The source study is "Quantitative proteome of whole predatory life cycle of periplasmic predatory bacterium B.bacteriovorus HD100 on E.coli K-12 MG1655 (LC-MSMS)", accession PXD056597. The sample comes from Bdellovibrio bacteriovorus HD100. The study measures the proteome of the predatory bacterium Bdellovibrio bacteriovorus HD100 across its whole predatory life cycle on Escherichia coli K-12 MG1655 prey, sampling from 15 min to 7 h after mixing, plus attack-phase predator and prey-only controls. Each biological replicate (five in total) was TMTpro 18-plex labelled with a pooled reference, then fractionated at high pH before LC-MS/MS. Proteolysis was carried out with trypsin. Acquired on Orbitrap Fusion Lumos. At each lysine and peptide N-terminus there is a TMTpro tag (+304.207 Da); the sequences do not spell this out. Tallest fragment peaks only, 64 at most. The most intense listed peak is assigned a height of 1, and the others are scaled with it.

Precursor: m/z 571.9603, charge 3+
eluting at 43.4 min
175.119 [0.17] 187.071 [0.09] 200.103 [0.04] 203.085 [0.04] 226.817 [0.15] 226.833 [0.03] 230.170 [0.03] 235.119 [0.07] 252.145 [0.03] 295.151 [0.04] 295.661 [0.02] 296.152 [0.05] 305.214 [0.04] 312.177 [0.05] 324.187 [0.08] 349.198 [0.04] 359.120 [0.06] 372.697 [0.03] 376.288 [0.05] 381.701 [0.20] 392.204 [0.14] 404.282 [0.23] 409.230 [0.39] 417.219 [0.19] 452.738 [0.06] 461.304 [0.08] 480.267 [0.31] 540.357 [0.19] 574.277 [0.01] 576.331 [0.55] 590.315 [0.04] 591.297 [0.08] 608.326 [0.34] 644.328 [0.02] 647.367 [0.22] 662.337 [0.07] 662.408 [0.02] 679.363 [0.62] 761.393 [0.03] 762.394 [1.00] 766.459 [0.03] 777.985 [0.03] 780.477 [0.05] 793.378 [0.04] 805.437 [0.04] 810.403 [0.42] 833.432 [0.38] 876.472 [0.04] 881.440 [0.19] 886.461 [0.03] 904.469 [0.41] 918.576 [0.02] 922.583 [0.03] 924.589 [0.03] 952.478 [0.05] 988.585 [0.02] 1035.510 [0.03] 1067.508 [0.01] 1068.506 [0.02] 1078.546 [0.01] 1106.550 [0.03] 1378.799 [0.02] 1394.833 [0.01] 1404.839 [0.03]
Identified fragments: 175.119 (y1), 312.177 (y2), 409.230 (y3), 480.267 (y4), 608.326 (y5), 679.363 (y6), 810.403 (y7), 881.440 (y8), 952.478 (y9), 1067.508 (y10), 404.282 (b1), 461.304 (b2), 576.331 (b3), 647.367 (b4), 762.394 (b5), 833.432 (b6), 904.469 (b7), 1035.510 (b8), 1106.550 (b9), 295.151 (y2-17), 392.204 (y3-17), 591.297 (y5-17), 296.152 (y5-17^2), 662.337 (y6-17), 793.378 (y7-17), 886.461 (b7-18), 376.288 (a1), 805.437 (a6), 876.472 (a7), 1078.546 (a9), 187.071 (int(DA)), 200.103 (int(AQ)), 203.085 (int(AM)), 235.119 (int(PH)), 359.120 (int(GDAD)), 305.214 (cleaved tag)
Sequence: VGDADAAMAQAPHR
Confidence in the match: 0.99
Formula: C65[13C]7H117N21[15N]2O23S
Error: +0.1 ppm
Share of listed intensity explained: 81%
From protein: Xanthine dehydrogenase, C-terminal subunit (xdhB, Q6MJY2)
Measured neutral mass: 1712.859 Da
Order not shown by the fragments: none